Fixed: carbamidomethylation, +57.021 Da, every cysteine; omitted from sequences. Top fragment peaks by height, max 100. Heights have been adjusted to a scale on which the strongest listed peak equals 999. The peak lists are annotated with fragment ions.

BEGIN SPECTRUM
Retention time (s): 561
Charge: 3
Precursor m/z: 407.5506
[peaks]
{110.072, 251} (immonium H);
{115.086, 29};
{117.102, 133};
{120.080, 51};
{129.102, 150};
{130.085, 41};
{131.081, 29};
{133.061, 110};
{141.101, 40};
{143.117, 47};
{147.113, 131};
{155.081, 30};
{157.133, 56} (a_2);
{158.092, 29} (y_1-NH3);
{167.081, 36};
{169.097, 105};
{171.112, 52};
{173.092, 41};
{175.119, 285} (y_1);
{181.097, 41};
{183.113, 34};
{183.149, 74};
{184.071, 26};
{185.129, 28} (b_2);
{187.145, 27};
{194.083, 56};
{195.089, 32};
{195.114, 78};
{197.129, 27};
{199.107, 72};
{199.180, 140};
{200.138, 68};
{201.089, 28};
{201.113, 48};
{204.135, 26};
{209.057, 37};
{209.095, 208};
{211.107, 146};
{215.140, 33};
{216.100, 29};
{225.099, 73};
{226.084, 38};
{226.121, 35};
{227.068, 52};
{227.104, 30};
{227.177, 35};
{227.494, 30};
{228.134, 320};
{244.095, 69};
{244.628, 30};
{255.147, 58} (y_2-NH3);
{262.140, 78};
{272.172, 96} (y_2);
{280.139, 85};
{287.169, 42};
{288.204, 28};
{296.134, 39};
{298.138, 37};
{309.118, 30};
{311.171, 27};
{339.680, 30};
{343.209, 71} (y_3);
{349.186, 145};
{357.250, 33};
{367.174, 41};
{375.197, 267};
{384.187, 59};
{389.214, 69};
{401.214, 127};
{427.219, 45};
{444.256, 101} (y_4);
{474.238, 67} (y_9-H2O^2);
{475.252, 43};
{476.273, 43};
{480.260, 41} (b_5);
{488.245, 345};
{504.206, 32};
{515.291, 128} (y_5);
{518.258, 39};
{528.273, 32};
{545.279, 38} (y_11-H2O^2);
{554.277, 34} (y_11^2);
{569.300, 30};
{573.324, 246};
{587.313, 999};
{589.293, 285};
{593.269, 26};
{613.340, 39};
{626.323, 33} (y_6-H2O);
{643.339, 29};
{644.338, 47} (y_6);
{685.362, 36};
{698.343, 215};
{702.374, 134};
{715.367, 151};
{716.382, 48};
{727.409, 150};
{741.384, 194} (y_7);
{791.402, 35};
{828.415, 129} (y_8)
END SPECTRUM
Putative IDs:
  LAAHSPEATAPR, 99%
PTMs: none; Theoretical neutral mass: 1219.6309 Da; Precursor mass error: -0.8 ppm; Matched intensity: 19%; Backbone bonds with an ion: 10 of 11; From protein: Tankyrase 1 binding protein 1 (TNKS1BP1, A0A3Q1N4H7); Protein's organism: Bos taurus; Residues whose order the peaks leave open: A3-H4

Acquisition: The sample was taken from Bos taurus. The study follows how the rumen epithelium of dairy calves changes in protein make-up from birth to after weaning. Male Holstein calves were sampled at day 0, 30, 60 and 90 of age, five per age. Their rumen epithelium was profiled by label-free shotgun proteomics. Conditions of this sample: strain: Holstein; material: rumen epithelium. Cleavage enzyme: trypsin. Mass spectrometer: Q Exactive HF. Fragmentation method: HCD.